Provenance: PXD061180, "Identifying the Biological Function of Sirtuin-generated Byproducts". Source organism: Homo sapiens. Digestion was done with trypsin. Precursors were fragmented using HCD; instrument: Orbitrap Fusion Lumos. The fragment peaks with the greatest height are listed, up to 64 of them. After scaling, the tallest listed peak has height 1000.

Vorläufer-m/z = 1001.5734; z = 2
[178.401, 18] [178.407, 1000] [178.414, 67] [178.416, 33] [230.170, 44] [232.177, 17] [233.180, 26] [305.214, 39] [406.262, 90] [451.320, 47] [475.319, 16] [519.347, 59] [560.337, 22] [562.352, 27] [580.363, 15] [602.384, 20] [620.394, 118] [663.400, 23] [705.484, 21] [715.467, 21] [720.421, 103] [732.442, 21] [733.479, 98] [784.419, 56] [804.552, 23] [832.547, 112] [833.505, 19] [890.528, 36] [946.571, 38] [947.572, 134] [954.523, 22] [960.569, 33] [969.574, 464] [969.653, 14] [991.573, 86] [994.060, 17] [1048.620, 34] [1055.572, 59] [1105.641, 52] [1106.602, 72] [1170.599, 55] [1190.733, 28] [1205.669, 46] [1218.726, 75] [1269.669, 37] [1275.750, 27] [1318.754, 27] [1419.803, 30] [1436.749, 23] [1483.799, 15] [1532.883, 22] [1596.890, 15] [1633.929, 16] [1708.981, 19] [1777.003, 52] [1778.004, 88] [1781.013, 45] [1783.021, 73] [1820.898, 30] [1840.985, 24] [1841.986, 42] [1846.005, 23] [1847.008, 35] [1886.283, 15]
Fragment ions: 451.320: y1 +K(tmtpro); 580.363: y2 +T(fo); 784.419: y4 +GM(ox); 954.523: y6 +GI; 1055.572: y7 +T; 1170.599: y8 +D; 1269.669: y9 +V; 1483.799: y11 +TI; 1596.890: y12 +L; 406.262: b1 +(tmtpro)-T; 519.347: b2 +L; 620.394: b3 +T; 733.479: b4 +I; 832.547: b5 +V; 947.572: b6 +D; 1048.620: b7 +T; 1105.641: b8 +G; 1218.726: b9 +I; 1275.750: b10 +G; 562.352: y2-H2O; 663.400: y3-CH4SO; 720.421: y4-CH4SO; 833.505: y5-CH4SO; 890.528: y6-CH4SO; 991.573: y7-CH4SO; 1106.602: y8-CH4SO; 1205.669: y9-CH4SO; 1318.754: y10-CH4SO; 1419.803: y11-CH4SO; 1532.883: y12-CH4SO; 602.384: b3-H2O; 715.467: b4-H2O; 705.484: a4; 804.552: a5; 1190.733: a9; 969.574: precursor-CH4SO++; 305.214: intact tag
Proposed sequence: (tmtpro)-TLTIVDTGIGM(ox)T(fo)K(tmtpro)
Confidence in the match: 0.45
Runners-up: (tmtpro)-TLTLVDTGIGM(ox)T(fo)K(tmtpro) 0.45
The sequence fits with Ile and with Leu.